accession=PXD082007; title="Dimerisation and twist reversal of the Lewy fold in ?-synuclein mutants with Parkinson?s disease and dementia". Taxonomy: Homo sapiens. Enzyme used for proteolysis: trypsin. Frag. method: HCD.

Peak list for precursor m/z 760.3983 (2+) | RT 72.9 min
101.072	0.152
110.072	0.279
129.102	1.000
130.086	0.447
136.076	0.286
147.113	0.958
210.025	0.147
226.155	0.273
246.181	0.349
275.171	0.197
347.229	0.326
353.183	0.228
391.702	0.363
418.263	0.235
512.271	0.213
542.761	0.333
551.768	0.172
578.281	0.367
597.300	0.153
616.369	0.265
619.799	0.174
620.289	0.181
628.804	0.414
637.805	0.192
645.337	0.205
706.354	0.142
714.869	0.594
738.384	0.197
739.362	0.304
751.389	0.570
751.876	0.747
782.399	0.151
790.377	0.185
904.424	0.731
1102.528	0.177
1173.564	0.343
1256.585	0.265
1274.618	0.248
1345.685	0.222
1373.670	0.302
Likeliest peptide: NGLSRDFNPTATVK
How sure: probable, 90%
Next best: none in contention
Molecular formula: C65H106N20O22; Mass error: +2.0 ppm; Matched intensity: 68%; Backbone bonds with an ion: 6 of 13; Protein match: Hexokinase-1 (HK1, P19367); Position in protein: 49-62; Species: Homo sapiens; Measured neutral mass: 1518.782 Da
Matched peaks: 129.10: y1-H2O, 130.09: y1-NH3, 147.11: y1, 246.18: y2, 347.23: y3, 418.26: y4, 542.76: b10-H2O²⁺, 551.77: b10²⁺, 578.28: b11-H2O²⁺, 616.37: y6, 628.80: b12-H2O²⁺, 637.81: b12²⁺, 751.39: prec-H2O²⁺, 751.88: prec-NH3²⁺, 790.38: b7, 904.42: b8, 1102.53: b10, 1173.56: b11, 1256.59: b12-H2O, 1274.62: b12, 1345.69: a13, 1373.67: b13